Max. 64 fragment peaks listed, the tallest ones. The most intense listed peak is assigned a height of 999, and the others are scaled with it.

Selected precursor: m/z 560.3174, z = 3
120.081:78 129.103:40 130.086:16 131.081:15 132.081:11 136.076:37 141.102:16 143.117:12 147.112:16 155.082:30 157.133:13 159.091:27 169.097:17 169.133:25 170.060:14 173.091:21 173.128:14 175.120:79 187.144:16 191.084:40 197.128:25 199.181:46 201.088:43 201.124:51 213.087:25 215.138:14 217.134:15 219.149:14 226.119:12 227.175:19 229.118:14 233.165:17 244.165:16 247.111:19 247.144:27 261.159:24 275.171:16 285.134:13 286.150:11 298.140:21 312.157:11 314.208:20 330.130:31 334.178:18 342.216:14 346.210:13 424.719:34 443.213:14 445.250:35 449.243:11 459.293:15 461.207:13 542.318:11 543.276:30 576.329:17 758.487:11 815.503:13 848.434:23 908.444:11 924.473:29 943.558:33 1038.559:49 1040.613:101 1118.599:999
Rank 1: AEELPVPGAGSLVLAGAK
Match probability: 0.99
Other contenders: none found
Mods: none
Calculated monoisotopic mass: 1677.9301 Da
Error: +0.1 ppm
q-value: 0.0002
Species: Streptomyces rimosus
Labelled peaks: 1040.613 -> y12 | 201.124 -> y2-NH3 | 201.088 -> b2 | 129.103 -> y1-H2O | 943.558 -> y11 | 330.130 -> b3 | 173.091 -> a2 | 275.171 -> y3 | 147.112 -> y1 | 130.086 -> y1-NH3 | 459.293 -> y5 | 443.213 -> b4 | 815.503 -> y9 | 346.210 -> y4 | 758.487 -> y8

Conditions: Material from Streptomyces rimosus subsp. rimosus was analysed. Conditions of this sample: material: cells. Enzyme used for proteolysis: trypsin. The peptides were measured on Q Exactive HF. Processing: isotope clusters collapsed and converted to charge 1; other peaks left as measured.